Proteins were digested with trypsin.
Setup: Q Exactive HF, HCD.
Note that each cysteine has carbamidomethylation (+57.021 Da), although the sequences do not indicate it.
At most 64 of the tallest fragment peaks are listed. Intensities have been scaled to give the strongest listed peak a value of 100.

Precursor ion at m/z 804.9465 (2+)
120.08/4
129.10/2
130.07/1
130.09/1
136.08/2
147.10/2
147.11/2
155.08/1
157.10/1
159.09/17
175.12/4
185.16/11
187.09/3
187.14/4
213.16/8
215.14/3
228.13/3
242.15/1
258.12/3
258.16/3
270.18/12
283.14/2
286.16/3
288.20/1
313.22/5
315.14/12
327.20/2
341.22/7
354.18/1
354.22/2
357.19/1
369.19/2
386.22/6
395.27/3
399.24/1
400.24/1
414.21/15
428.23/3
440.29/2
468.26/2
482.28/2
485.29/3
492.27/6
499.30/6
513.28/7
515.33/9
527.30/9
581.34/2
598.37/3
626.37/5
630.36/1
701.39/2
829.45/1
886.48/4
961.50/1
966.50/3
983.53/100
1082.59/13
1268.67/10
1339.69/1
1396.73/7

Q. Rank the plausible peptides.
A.
1. IVGAWVPGQADNLLR (prob. 99%)

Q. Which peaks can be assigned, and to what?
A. int. VG-28 at 129.10, int. PG at 155.08, int. VG at 157.10, Imm-W at 159.09, y1 at 175.12, a2 at 185.16, b2 at 213.16, int. NL at 228.13, int. AW at 258.12, int. WV-28 at 258.16, b3 at 270.18, int. PGQ at 283.14, int. WV at 286.16, y2 at 288.20, a4 at 313.22, int. GAW at 315.14, b4 at 341.22, int. PGQA at 354.18, int. AWV at 357.19, int. VGAW at 414.21, y9(2+) at 492.27, a5 at 499.30, y4 at 515.33, b5 at 527.30, a6 at 598.37, b6 at 626.37, y5 at 630.36, y6 at 701.39, y7 at 829.45, y8 at 886.48, y9-17 at 966.50, y9 at 983.53, y10 at 1082.59, y11 at 1268.67, y13 at 1396.73

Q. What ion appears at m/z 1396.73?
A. m/z 1396.73 is labelled y13, which refers to the last 13 residues (GAWVPGQADNLLR), charge 1+.